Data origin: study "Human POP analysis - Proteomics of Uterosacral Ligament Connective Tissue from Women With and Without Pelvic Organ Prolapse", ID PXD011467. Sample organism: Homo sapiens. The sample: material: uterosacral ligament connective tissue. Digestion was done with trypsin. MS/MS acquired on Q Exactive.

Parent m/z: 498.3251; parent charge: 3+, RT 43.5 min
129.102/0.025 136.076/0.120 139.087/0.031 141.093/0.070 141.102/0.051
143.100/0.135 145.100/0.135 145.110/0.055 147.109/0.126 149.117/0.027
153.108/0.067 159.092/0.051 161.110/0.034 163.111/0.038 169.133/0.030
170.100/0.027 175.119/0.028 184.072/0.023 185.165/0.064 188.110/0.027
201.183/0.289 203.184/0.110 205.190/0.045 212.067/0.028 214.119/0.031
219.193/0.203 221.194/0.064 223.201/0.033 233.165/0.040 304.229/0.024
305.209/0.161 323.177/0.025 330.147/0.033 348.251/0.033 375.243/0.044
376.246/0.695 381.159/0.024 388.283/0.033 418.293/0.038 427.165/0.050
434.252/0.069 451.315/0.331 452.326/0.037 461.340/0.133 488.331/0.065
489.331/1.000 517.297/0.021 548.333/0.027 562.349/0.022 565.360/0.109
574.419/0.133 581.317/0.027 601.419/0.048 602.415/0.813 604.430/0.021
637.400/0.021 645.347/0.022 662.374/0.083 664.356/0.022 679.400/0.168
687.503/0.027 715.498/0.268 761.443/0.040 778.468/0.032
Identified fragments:
214.119,internal VN
305.209,whole tag
348.251,a1
376.246,b1
451.315,y1
461.340,a2
489.331,b2
548.333,y2-NH3
565.360,y2
574.419,a3
602.415,b3
662.374,y3-NH3
679.400,y3
687.503,a4
715.498,b4
761.443,y4-NH3
778.468,y4
Call: (itraq8)-ALILVNNK(itraq8)
ID confidence: secure, 99%
Modifications: an iTRAQ 8-plex tag on the N-terminus and an iTRAQ 8-plex tag on K8
Chemical formula: C54[13C]14H121N17[15N]2O17
Monoisotopic mass: 1491.9598 Da
Error: -4.2 ppm
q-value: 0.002
From protein: Decorin (DCN, P07585)
Location: 109-116
Organism: Homo sapiens
Neutral mass: 1491.953 Da
Residues the ladder does not order: none